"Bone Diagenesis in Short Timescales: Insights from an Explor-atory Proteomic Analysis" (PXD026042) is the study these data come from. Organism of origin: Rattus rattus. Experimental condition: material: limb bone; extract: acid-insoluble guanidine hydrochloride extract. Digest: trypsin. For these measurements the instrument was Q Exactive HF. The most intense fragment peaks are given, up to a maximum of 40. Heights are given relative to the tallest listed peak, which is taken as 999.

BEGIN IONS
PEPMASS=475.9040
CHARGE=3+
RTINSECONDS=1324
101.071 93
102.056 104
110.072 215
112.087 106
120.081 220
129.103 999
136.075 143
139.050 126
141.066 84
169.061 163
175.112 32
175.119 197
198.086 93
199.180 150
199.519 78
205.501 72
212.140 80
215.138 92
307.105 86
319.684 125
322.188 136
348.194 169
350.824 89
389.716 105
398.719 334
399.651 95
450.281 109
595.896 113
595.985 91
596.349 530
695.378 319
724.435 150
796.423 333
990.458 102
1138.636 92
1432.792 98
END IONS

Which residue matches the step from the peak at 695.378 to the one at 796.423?
They sit 101.045 apart, and that matches threonine (T) (residue mass 101.048).

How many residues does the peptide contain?
13 residues long.

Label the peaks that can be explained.
102.056: a1 | 112.087: imm. R-NH3 | 120.081: imm. F | 169.061: b2-H2O | 175.119: y1 | 319.684: y5++ | 322.188: y2 | 348.194: y6++ | 389.716: y7-H2O++ | 398.719: y7++ | 450.281: y3 | 695.378: y6 | 796.423: y7

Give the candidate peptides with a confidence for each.
EGSNEITGSTKFR (high, 99%)

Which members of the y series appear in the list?
y1, y2, y3, y5, y6 and y7.